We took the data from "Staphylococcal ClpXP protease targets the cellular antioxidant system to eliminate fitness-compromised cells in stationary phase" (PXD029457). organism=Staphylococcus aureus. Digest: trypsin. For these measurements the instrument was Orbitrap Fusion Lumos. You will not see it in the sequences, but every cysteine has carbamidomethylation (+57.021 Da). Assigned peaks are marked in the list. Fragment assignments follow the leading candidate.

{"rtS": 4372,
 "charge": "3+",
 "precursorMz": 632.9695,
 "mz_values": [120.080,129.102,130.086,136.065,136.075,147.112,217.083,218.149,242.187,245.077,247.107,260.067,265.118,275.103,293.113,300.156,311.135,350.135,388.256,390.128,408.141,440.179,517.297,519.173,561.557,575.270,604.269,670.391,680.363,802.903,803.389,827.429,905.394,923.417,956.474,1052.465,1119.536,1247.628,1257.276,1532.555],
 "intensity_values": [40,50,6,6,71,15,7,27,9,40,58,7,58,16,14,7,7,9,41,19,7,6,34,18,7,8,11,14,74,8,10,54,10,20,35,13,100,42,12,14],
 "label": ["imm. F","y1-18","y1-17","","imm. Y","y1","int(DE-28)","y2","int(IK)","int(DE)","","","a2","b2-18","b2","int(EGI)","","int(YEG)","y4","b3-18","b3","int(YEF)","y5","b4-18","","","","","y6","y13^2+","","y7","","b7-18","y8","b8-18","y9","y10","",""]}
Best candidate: EYDEIKYEFYEGIAK
How sure: almost certain
PTMs: none
Chemical formula: C89H125N17O29
Calculated monoisotopic mass: 1895.8829 Da
Precursor error: +2.0 ppm
Matched intensity: 84%
Cleavages seen: 11 of 14
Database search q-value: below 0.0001
From protein: 1,4-dihydroxy-2-naphthoyl-CoA synthase (menB, Q99V48)